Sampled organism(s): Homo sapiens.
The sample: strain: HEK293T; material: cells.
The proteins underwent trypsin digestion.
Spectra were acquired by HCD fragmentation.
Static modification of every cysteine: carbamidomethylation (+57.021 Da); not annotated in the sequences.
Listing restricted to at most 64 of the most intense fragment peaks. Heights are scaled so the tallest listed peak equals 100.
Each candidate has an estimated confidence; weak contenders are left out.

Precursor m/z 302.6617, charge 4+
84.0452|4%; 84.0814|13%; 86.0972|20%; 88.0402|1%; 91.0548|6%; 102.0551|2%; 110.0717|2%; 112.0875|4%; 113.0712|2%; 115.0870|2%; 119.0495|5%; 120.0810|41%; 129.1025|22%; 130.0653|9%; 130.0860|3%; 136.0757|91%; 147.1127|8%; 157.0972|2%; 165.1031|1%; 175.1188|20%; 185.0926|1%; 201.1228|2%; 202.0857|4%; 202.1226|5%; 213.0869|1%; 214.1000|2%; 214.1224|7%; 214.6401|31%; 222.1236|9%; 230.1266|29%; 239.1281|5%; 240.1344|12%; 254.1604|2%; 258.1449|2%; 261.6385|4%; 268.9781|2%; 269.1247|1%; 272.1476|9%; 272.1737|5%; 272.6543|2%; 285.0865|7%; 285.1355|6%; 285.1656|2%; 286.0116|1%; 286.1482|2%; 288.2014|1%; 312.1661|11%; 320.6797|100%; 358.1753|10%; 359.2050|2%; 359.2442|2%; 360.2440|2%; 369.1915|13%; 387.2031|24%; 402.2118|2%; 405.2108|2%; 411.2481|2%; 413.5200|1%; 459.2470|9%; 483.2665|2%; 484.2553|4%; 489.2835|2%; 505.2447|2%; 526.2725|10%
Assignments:
84.05	imm(E-H2O)
84.08	imm(K-NH3)
88.04	imm(D)
102.06	a1
112.09	imm(R-NH3)
120.08	imm(F)
136.08	imm(Y)
175.12	y1
185.09	internal PD-CO
213.09	internal PD
214.12	y5+++
214.64	y3++
240.13	b2-H2O
254.16	y2-H2O
258.14	b2
272.17	y2
312.17	y5-NH3++
320.68	y5++
387.20	b3-H2O
402.21	y6++
405.21	b3
411.25	y3-NH3
526.27	y4-NH3
Sequences that fit: {"EKFYPDRPR": "almost certain, 99%"}
Modified residues: none
Molecular formula: C55H82N16O15
Mass error: +2.6 ppm
Bond coverage: 6 of 8
Taxon: Homo sapiens
Observed mass: 1206.618 Da
Order not shown by the fragments: E1-K2, P5-D6